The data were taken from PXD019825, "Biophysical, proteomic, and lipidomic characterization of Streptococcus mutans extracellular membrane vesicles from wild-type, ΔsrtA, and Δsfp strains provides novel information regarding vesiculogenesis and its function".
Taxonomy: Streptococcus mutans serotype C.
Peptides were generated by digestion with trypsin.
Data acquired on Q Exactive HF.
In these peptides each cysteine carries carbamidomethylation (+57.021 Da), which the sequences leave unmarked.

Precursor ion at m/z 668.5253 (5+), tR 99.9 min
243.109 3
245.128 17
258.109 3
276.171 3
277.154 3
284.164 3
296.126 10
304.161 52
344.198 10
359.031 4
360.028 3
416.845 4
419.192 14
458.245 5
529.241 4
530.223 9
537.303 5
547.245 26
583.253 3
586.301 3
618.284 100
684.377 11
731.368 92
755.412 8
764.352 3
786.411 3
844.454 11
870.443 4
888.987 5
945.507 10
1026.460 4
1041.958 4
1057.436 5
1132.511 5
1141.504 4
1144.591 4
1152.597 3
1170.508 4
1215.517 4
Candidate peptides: {"LTSDAQTGHQMTYQEFDKIAQTLIAQDER": "90%"}
Elemental formula: C142H224N40O51S | Share of listed intensity explained: 73% | Bonds covered: 9 of 28 | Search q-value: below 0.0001 | Species: Streptococcus mutans | Observed mass: 3337.590 Da | Stretches of unproven order: L1-M11, T12-I19, A20-Q21, E28-R29
What each peak is:
258.109  internal QE
284.164  b3-18
304.161  y2
419.192  y3
529.241  y4-18
530.223  y4-17
547.245  y4
618.284  y5
684.377  y12-18^2
731.368  y6
844.454  y7
945.507  y8
1144.591  y10
1170.508  b11